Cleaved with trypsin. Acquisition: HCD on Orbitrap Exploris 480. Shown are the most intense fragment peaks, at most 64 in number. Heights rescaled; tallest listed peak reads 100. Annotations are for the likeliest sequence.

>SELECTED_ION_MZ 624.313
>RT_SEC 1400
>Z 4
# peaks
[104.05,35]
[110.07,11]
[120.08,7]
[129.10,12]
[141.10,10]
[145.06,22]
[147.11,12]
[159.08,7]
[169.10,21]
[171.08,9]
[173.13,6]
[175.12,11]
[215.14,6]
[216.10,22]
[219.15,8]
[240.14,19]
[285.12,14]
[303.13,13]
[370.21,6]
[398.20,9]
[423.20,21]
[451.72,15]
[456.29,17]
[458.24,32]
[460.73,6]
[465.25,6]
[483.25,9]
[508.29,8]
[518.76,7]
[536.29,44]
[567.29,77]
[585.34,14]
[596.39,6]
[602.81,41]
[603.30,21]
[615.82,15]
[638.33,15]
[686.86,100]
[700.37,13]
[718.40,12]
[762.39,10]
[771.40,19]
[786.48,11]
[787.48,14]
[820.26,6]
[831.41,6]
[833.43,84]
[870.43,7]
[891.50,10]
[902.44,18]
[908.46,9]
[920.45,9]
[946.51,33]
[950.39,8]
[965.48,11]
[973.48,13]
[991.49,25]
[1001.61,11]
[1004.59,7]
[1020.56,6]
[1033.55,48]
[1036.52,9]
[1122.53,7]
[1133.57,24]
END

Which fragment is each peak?
175.12 y1 | 456.29 y4 | 585.34 y5 | 700.37 y6 | 771.40 y7 | 908.46 y8 | 965.48 y9 | 483.25 y9 2+ | 1036.52 y10 | 518.76 y10 2+ | 1133.57 y11 | 567.29 y11 2+ | 602.81 y12 2+ | 638.33 y13 2+ | 686.86 y14 2+ | 458.24 y14 3+ | 831.41 y17 2+ | 423.20 b4 | 536.29 b5 | 920.45 b9 | 460.73 b9 2+ | 991.49 b10 | 1122.53 b11 | 902.44 b9-H2O | 451.72 b9-H2O 2+ | 973.48 b10-H2O | 159.08 a2 | 508.29 a5 | 141.10 internal PA-CO | 169.10 internal PA | 240.14 internal PAA | 465.25 internal DVHI | 104.05 M immonium | 110.07 H immonium

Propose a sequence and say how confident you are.
ADVHIPEASAMPAAPAGHADEPAIR 0.99
Probably mixed in: SGASIDDTELIK/2 at m/z 624.82, with 145.06 b2 | 147.11 y1 | 216.10 b3 | 303.13 b4 | 718.40 y6 | 833.43 y7 | 946.51 y8 | 1033.55 y9